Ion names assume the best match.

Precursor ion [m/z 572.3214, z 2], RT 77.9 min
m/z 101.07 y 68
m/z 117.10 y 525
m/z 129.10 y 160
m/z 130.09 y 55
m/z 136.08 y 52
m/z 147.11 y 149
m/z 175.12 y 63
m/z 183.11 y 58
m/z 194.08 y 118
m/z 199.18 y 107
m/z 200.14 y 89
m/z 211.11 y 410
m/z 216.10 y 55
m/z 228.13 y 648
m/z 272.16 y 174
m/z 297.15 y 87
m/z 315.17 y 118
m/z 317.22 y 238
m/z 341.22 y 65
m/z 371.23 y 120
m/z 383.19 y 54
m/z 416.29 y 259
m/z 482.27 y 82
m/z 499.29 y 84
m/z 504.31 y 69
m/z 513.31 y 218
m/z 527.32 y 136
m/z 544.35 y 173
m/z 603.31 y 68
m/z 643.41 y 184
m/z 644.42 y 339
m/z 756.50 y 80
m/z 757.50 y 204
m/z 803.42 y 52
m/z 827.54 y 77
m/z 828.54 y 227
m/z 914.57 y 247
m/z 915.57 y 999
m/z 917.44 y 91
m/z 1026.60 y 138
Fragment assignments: 175.12: y1, 199.18: a2, 341.22: b3, 603.31: y5, 803.42: y7
ID: LLNSLVEAER (0.75) or LNLSLVEAER (0.15)
These differ by one swap of neighbours.
Precursor neutral mass: 1142.628 Da
Looks chimeric with: VQSALVQVGLK, 2+, precursor 571.35. Ions: 147.11: y1, 228.13: b2, 315.17: b3, 317.22: y3, 416.29: y4, 499.29: b5, 544.35: y5, 643.41: y6, 756.50: y7, 827.54: y8, 914.57: y9

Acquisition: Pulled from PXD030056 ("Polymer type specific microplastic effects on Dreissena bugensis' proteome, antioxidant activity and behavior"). The origin of the sample is Dreissena rostriformis bugensis. The sample: material: digestive gland. The digesting enzyme was trypsin. For these measurements the instrument was Q Exactive HF-X.